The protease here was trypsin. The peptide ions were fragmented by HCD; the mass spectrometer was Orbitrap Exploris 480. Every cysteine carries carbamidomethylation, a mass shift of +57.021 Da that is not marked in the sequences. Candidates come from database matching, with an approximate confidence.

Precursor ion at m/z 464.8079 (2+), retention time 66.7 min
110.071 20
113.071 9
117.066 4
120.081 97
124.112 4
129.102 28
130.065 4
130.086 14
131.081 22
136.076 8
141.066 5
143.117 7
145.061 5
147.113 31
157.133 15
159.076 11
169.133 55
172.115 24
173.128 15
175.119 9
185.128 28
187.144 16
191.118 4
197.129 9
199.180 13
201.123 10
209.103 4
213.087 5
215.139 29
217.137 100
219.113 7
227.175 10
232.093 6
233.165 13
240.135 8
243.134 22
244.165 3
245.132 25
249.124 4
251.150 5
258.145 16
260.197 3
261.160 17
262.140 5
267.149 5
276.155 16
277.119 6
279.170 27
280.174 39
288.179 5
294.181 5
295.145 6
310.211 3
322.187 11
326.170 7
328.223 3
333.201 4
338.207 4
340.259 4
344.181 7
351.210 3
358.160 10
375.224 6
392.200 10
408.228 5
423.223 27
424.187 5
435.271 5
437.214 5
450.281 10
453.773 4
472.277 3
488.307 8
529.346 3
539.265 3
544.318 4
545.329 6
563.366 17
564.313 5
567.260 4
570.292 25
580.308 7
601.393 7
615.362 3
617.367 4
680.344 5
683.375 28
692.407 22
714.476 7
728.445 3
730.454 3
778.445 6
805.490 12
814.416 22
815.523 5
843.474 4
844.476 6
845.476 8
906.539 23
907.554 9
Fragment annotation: {"y_1": 147.113, "y_2": 262.140, "y_3": 375.224, "y_4": 488.307, "y_5": 601.393, "y_6": 714.476, "y_7": 815.523, "b_2": 215.139, "b_3": 328.223, "y_1-H2O": 129.102, "y_1-NH3": 130.086, "b_2-H2O": 197.129, "b_3-H2O": 310.211, "a_2": 187.144}
Ranking:
* LTILLLDK (90%)
PTMs: none | Molecular formula: C44H81N9O12 | Calculated monoisotopic mass: 927.6005 Da | Error: +0.8 ppm | Backbone bonds with an ion: 7 of 7 | Order taken from the database: none
Likely interfering peptide: MIIETLEIFRK (3+, m/z 464.94): b_2 245.132, y_3 450.281, y_4 563.366, y_5 692.407, y_6 805.490, y_7 906.539